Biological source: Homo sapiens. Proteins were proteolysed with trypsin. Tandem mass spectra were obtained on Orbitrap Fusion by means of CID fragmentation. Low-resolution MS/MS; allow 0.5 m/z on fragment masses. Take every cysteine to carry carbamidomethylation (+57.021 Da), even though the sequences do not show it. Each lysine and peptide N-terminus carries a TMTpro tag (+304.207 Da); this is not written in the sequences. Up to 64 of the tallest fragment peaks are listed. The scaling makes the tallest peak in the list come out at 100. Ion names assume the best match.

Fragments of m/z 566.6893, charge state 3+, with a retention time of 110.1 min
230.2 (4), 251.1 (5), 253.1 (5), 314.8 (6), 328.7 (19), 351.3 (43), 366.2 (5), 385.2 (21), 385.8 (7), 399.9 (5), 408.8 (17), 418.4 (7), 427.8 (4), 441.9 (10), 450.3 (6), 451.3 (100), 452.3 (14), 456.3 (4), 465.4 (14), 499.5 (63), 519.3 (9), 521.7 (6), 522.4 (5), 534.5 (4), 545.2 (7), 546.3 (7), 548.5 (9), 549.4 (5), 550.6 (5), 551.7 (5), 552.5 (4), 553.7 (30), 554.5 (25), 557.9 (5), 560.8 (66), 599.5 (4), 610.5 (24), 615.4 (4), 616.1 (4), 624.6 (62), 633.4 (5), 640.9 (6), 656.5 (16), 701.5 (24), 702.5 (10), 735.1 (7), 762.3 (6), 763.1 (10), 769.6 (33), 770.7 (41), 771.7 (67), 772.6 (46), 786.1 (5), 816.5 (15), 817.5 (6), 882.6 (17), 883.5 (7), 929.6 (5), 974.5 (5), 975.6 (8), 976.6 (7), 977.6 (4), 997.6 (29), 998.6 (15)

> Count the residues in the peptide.
Its length is 9 residues.

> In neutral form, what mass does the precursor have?
Neutral mass: 1697.046 Da; formula: (m/z − 1.00728) × 3.

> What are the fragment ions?
328.7 -> b3^2, 351.3 -> y3^2, 385.2 -> b4^2, 408.8 -> y4^2, 418.4 -> b1, 441.9 -> b5^2, 451.3 -> y1, 452.3 -> y1 iso1, 465.4 -> y5^2, 499.5 -> b6^2, 519.3 -> b2, 560.8 -> prec-H2O^3, 624.6 -> b8^2, 640.9 -> y8^2, 656.5 -> b3, 701.5 -> y3, 702.5 -> y3 iso1, 769.6 -> b4, 816.5 -> y4, 817.5 -> y4 iso1, 882.6 -> b5, 883.5 -> b5 iso1, 929.6 -> y5, 997.6 -> b6, 998.6 -> b6 iso1

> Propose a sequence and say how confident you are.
{"LTHLIDHLK": "99%"}

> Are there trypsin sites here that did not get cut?
No, none.

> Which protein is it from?
Pericentriolar material 1 protein (PCM1, Q15154), residues 239 to 247.

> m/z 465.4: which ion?
m/z 465.4, ion y5^2, the last 5 residues (IDHLK), charge 2+.